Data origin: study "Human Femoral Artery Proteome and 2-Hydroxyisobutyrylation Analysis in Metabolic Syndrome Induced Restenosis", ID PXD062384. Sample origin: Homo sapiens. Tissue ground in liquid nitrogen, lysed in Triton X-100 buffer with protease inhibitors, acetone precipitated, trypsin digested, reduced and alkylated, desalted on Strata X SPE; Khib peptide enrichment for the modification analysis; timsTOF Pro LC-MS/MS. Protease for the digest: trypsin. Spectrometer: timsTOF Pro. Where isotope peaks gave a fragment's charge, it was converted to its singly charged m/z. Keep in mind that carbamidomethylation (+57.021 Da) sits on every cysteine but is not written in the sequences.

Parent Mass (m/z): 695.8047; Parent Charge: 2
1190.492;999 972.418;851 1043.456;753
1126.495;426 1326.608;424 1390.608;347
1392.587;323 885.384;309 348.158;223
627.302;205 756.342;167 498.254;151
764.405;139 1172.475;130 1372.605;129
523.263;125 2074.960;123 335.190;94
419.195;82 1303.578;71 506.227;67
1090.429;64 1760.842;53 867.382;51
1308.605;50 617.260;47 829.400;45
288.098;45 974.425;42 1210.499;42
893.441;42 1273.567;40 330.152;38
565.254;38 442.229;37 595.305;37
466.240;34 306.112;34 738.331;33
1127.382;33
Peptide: SLM[Oxidation]ASEEEYSTK (99%)
Modified residues: oxidation on M3
Calculated mass: 1389.5970 Da
Precursor mass error: -1.5 ppm
Matched intensity: 74%
Identified fragments: {"y(10)": 1190.492, "y(8)": 972.418, "y(9)": 1043.456, "y(10)-CH4SO": 1126.495, "precursor": 1390.608, "y(7)": 885.384, "b(3)": 348.158, "y(5)": 627.302, "y(6)": 756.342, "y(4)": 498.254, "y(10)-H2O": 1172.475, "y(3)": 335.190, "b(4)": 419.195, "y(11)": 1303.578, "b(5)": 506.227, "y(7)-H2O": 867.382, "b(6)-H2O": 617.260, "b(3)-H2O": 330.152, "b(5)-CH4SO": 442.229, "int M[Oxidation]AS": 306.112, "y(6)-H2O": 738.331}